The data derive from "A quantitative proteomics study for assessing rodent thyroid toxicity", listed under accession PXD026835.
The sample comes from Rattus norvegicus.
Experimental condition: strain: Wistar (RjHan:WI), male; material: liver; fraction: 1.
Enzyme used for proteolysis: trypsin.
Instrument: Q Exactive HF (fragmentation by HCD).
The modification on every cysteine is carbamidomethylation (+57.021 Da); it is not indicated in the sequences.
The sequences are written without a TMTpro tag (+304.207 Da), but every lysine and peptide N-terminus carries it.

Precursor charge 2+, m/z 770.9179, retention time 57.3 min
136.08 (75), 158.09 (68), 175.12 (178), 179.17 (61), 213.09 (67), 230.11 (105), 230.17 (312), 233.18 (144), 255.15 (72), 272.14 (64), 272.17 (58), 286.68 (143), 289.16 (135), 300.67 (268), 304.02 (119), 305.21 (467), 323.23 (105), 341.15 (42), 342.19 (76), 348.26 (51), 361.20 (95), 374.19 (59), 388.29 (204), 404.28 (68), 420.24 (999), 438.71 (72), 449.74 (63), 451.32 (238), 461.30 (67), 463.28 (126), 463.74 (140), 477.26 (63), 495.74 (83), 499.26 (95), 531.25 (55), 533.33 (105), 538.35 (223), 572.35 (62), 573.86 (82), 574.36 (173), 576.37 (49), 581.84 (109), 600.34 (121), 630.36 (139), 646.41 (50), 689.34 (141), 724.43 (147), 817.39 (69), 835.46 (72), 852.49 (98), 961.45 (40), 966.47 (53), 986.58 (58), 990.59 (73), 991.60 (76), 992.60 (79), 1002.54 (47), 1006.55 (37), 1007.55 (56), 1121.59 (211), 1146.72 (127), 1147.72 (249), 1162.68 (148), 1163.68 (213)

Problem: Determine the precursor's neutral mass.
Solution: 1539.821 Da; that is (m/z − 1.00728) times 2.

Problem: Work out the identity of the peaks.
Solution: 420.24 = b1, 305.21 = intact tag, 451.32 = y1, 538.35 = y2, 1121.59 = y7, 724.43 = y3, 817.39 = b5, 341.15 = PEN internal

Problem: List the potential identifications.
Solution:
#1 DPENGWSK	fairly high

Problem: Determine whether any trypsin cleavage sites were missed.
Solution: Missed sites: 0.

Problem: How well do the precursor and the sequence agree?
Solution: Calculated m/z 770.9162 implies an error of +2.2 ppm.

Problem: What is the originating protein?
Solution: Kelch-like protein 31 (Klhl31, A6I1G5), residues 340 to 347.

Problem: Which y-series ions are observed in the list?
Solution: y1, y2, y3 and y7.